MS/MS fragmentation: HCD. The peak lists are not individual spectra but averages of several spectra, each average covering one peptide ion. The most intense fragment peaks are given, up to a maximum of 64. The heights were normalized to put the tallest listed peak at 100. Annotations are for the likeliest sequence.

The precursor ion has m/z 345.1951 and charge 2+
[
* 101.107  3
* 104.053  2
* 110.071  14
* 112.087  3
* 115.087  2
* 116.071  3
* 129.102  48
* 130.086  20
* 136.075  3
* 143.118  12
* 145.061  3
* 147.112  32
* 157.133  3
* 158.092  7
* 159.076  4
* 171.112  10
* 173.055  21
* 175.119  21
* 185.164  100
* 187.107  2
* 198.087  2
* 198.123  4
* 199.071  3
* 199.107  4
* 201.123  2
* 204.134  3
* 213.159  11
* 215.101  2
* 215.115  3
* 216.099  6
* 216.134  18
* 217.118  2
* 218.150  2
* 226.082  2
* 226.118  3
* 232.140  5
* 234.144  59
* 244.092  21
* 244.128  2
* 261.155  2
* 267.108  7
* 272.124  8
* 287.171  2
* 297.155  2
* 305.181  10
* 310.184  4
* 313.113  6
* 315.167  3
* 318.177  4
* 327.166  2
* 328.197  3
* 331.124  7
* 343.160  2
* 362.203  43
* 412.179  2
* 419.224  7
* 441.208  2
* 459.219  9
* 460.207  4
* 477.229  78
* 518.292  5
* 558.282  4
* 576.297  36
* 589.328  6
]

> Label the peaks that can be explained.
101.107 = imm K, 129.102 = y_1-H2O, 130.086 = y_1-NH3, 145.061 = internal DG-CO, 147.112 = y_1, 159.076 = internal AS, 173.055 = internal DG, 185.164 = a_2, 187.107 = internal VD-CO, 198.087 = internal GAS-H2O, 213.159 = b_2, 215.101 = internal VD, 216.099 = internal GAS, 216.134 = y_2-H2O, 217.118 = y_2-NH3, 234.144 = y_2, 244.092 = internal DGA, 272.124 = internal VDG, 287.171 = y_3-H2O, 305.181 = y_3, 331.124 = internal DGAS, 343.160 = internal VDGA, 362.203 = y_4, 459.219 = y_5-H2O, 460.207 = y_5-NH3, 477.229 = y_5, 558.282 = y_6-H2O, 576.297 = y_6

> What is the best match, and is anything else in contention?
* LVDGASK, 99%

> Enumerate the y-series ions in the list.
y1, y2, y3, y4, y5 and y6.

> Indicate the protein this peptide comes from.
Maltoporin (lamB, P02943), residues 229 to 235.

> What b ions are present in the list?
b2.

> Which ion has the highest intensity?
Ion a_2 is the peak at m/z 185.164: the first 2 residues (LV), charge 1+, minus CO.